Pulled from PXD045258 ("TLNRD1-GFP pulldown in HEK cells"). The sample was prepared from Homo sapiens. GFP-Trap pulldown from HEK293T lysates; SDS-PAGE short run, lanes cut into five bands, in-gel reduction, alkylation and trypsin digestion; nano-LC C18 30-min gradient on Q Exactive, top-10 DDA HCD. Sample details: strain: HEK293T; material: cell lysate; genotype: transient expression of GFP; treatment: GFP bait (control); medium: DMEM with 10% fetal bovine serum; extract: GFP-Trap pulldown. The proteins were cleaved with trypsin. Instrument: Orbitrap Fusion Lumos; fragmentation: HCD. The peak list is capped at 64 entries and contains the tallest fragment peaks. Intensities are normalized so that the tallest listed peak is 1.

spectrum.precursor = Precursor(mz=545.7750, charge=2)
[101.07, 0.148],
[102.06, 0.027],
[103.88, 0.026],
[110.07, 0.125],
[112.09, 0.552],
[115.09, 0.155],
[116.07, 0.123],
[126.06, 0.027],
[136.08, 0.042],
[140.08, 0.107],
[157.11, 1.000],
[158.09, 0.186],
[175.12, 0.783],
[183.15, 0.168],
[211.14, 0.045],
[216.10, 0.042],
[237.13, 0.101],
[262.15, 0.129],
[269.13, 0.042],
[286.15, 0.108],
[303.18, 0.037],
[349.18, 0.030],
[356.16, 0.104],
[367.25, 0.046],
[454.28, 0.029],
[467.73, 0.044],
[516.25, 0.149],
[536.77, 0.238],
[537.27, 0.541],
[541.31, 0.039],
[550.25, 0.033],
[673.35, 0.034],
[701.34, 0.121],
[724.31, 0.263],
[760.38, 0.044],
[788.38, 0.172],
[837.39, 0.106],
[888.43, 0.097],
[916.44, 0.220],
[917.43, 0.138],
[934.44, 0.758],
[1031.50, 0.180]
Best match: RPISSC(cam)SQR
How sure: almost certain
Formula: C42H75N17O15S
Precursor error: +0.5 ppm
Matched intensity: 84%
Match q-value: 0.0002
What each peak is:
[101.07, 0.148] immonium Q,
[102.06, 0.027] ?,
[103.88, 0.026] ?,
[110.07, 0.125] ?,
[112.09, 0.552] immonium R-NH3,
[115.09, 0.155] ?,
[116.07, 0.123] ?,
[126.06, 0.027] ?,
[136.08, 0.042] ?,
[140.08, 0.107] ?,
[157.11, 1.000] y1-H2O,
[158.09, 0.186] y1-NH3,
[175.12, 0.783] y1,
[183.15, 0.168] int PI-CO,
[211.14, 0.045] int PI,
[216.10, 0.042] int SQ,
[237.13, 0.101] b2-NH3,
[262.15, 0.129] b5-H2O^2+,
[269.13, 0.042] ?,
[286.15, 0.108] y2-NH3,
[303.18, 0.037] y2,
[349.18, 0.030] ?,
[356.16, 0.104] ?,
[367.25, 0.046] b3,
[454.28, 0.029] ?,
[467.73, 0.044] y8^2+,
[516.25, 0.149] ?,
[536.77, 0.238] p-H2O^2+,
[537.27, 0.541] p-NH3^2+,
[541.31, 0.039] ?,
[550.25, 0.033] y4,
[673.35, 0.034] a6,
[701.34, 0.121] b6,
[724.31, 0.263] y6,
[760.38, 0.044] a7,
[788.38, 0.172] b7,
[837.39, 0.106] y7,
[888.43, 0.097] a8,
[916.44, 0.220] b8,
[917.43, 0.138] y8-NH3,
[934.44, 0.758] y8,
[1031.50, 0.180] ?